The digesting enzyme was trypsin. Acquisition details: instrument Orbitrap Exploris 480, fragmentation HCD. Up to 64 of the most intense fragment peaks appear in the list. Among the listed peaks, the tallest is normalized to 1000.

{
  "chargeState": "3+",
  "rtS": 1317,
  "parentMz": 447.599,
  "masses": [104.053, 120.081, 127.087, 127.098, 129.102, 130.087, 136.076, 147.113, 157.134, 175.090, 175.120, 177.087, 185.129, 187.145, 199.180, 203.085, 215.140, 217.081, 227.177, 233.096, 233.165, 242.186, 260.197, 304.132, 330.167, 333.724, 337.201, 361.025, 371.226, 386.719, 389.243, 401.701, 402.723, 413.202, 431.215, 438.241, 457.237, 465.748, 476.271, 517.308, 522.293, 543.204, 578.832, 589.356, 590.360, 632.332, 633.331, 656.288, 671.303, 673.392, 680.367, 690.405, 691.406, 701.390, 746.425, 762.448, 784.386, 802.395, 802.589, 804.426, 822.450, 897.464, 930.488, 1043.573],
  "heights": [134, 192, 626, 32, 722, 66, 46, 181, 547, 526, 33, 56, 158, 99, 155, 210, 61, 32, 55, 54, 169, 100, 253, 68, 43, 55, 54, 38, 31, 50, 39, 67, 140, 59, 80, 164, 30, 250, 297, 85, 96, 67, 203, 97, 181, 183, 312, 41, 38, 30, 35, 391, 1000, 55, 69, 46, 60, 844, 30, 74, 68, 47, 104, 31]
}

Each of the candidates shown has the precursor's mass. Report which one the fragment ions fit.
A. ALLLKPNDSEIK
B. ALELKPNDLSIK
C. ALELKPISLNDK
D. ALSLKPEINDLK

It is A, ALLLKPNDSEIK.

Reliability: 99%
Matched peaks:
m/z 147.113: y1
m/z 260.197: y2
m/z 389.243: y3
m/z 476.271: y4
m/z 802.395: y7
m/z 401.701: y7++
m/z 930.488: y8
m/z 465.748: y8++
m/z 1043.573: y9
m/z 522.293: y9++
m/z 578.832: y10++
m/z 185.129: b2
m/z 129.102: y1-H2O
m/z 130.087: y1-NH3
m/z 242.186: y2-H2O
m/z 371.226: y3-H2O
m/z 784.386: y7-H2O
m/z 457.237: y8-NH3++
m/z 157.134: a2
m/z 330.167: SEI internal
m/z 543.204: PNDSE internal
m/z 656.288: PNDSEI internal